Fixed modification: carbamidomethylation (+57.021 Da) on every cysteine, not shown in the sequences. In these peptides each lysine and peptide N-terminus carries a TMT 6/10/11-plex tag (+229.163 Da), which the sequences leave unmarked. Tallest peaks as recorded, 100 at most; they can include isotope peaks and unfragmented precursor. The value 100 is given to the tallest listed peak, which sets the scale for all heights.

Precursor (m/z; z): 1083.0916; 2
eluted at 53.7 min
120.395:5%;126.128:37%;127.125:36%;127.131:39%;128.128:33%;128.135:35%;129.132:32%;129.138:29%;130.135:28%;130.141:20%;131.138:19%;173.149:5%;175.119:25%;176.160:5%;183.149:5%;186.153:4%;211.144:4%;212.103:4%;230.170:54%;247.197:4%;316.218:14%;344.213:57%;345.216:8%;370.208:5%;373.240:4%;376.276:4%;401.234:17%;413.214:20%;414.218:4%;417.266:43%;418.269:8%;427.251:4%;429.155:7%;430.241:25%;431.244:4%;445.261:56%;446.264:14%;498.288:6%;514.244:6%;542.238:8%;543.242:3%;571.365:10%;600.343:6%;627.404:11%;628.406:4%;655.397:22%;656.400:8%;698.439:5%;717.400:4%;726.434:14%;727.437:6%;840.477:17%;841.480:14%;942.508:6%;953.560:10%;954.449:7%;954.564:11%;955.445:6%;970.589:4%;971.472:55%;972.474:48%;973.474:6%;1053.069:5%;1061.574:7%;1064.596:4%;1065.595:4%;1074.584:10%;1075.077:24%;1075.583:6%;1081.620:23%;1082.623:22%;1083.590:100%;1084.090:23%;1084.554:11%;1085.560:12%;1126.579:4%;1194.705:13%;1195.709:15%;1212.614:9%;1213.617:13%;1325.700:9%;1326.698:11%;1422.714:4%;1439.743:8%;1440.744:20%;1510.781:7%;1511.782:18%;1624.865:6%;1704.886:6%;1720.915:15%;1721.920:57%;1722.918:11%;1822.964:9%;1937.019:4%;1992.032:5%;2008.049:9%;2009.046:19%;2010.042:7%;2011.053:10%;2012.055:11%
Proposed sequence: NTPLANLQIPNCGLPSAR (high)
Modifications: only the fixed ones
Formula: C90[13C]4H158N27[15N]O28S
Calculated mass: 2164.1626 Da
Explained intensity: 69%
Measured neutral mass: 2164.169 Da
Order not shown by the fragments: P3-L4, Q8-I9, P10-C12, G13-L14, P15-A17
Peak assignments: 175.119 [y1], 430.241 [y4], 600.343 [y6], 971.472 [y9], 1212.614 [y11], 1325.700 [y12], 1439.743 [y13], 1510.781 [y14], 1720.915 [y16], 344.213 [b1], 445.261 [b2], 655.397 [b4], 726.434 [b5], 840.477 [b6], 953.560 [b7], 1194.705 [b9], 413.214 [y4-NH3], 954.449 [y9-NH3], 1422.714 [y13-NH3], 427.251 [b2-H2O], 1064.596 [b8-NH3], 316.218 [a1], 417.266 [a2], 627.404 [a4], 698.439 [a5], 1074.584 [precursor-NH3(2+)], 183.149 [internal-PL-CO], 211.144 [internal-PL], 212.103 [internal-PN], 429.155 [internal-PNCG], 542.238 [internal-PNCGL], 230.170 [cleaved tag], 126.128 [tag reporter], 127.125 [tag reporter], 127.131 [tag reporter], 128.128 [tag reporter], 128.135 [tag reporter], 129.132 [tag reporter], 129.138 [tag reporter], 130.135 [tag reporter], 130.141 [tag reporter], 131.138 [tag reporter], 345.216 [b1 isotope], 414.218 [y4-NH3 isotope], 418.269 [a2 isotope], 431.244 [y4 isotope], 446.264 [b2 isotope], 543.242 [internal-PNCGL isotope], 628.406 [a4 isotope], 656.400 [b4 isotope], 727.437 [b5 isotope], 841.480 [b6 isotope], 954.564 [b7 isotope], 955.445 [y9-NH3 isotope], 972.474 [y9 isotope], 973.474 [y9 2nd isotope], 1065.595 [b8-NH3 isotope], 1075.077 [precursor-NH3(2+) isotope], 1075.583 [precursor-NH3(2+) 2nd isotope], 1195.709 [b9 isotope], 1213.617 [y11 isotope], 1326.698 [y12 isotope]

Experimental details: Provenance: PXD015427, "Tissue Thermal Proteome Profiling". The biological source of the sample is Rattus norvegicus. Thermal proteome profiling is applied to tissues from animals dosed with the histone deacetylase inhibitor panobinostat, and to whole blood, to map proteome-wide thermal stability and organ-specific target and off-target engagement. Samples heated across a temperature range are multiplexed with TMT10 labels, so each run holds several temperature points. The proteins underwent trypsin digestion. Mass spectrometer: Q Exactive. Fragmentation method: HCD.